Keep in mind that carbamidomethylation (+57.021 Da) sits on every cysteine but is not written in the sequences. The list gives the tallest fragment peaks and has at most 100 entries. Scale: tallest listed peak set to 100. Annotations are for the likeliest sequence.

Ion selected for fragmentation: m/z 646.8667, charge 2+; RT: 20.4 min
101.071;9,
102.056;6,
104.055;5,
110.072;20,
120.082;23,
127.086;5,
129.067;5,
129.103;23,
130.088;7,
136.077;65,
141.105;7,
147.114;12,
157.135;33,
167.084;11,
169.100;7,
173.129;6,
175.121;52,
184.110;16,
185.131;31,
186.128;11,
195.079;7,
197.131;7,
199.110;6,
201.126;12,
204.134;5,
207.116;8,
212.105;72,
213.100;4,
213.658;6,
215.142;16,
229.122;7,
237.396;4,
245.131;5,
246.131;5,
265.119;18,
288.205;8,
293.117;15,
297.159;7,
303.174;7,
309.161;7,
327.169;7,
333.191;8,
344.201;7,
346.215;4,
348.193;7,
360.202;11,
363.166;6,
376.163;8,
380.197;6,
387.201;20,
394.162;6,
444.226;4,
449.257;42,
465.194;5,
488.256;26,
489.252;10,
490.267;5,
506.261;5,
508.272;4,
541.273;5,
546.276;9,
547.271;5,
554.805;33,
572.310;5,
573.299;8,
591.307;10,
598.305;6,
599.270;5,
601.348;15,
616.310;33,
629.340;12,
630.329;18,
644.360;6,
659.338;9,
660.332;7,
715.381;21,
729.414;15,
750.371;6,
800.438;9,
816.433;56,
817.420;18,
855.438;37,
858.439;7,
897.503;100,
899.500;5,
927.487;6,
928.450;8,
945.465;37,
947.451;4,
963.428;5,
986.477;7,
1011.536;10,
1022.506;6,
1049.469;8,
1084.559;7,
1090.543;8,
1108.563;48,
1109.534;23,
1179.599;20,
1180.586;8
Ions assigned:
- y1 +R, 175.121
- y2 +Q, 303.174
- y3 +G, 360.202
- y4 +Q, 488.256
- y5 +L, 601.348
- y6 +Q, 729.414
- y7 +A, 800.438
- y8 +P, 897.503
- y8^2+, 449.257
- y9 +N, 1011.536
- y9^2+, 506.261
- y10^2+ +P, 554.805
- y11 +A, 1179.599
- b2 +IA, 185.131
- y10-NH3^2+, 546.276
- a2, 157.135
- int PAQ, 297.159
- int PNP, 309.161
- int APNP, 380.197
- immonium Q, 101.071
Candidate: IAPNPAQLQGQR
How sure: almost certain, 99%
PTMs: none; Chemical formula: C55H93N19O17; Error: +14.8 ppm; Intensity explained: 31%; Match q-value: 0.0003; Protein's organism: Homo sapiens; Observed mass: 1291.719 Da

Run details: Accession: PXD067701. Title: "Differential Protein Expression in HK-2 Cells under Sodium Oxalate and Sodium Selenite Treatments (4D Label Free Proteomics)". This sample is of Homo sapiens origin. The sample: strain: HK-2; material: cells. Protein digestion was performed with trypsin. The mass spectrometer used was Q Exactive, with HCD as the fragmentation method.